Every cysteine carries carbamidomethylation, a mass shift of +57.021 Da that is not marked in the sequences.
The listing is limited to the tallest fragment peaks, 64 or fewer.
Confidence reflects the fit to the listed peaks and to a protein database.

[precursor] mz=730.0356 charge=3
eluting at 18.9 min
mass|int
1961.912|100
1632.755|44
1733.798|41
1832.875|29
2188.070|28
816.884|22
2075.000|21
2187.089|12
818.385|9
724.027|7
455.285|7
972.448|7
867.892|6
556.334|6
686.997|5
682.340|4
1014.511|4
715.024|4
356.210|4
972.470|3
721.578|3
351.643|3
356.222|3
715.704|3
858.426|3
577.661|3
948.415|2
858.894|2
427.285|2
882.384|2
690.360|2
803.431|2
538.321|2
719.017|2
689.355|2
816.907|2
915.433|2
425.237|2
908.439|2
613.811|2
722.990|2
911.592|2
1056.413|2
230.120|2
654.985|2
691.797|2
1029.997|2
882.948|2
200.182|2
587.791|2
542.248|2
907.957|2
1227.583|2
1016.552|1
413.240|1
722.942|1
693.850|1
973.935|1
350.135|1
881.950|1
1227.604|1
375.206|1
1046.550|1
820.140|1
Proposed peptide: IIEVTPGDHPDPDLSQVEAR (99%)
Modified residues: none | Molecular formula: C94H150N26O34 | Mass error: +1.9 ppm | Matched intensity: 69% | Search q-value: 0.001 | Protein: Uncharacterized protein (CC_0088, Q9ABY2) | Protein positions: 450-469 | Specificity: one end was not made by the enzyme
Fragment ions: 1961.912 y18; 1632.755 y15; 1733.798 y16; 1832.875 y17; 816.884 y15^2; 2075.000 y19; 724.027 prec-H2O^3; 455.285 b4; 972.448 y18-H2O^2; 556.334 b5; 682.340 y12^2; 1014.511 y9; 356.222 b3; 858.894 y16-NH3^2; 538.321 b5-H2O; 689.355 y6; 908.439 y17-NH3^2; 613.811 y11^2; 587.791 b11^2

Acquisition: Taxonomy: Caulobacter vibrioides. Sample details: material: whole cells (total protein fraction). The protease here was trypsin. Data were collected on timsTOF Pro.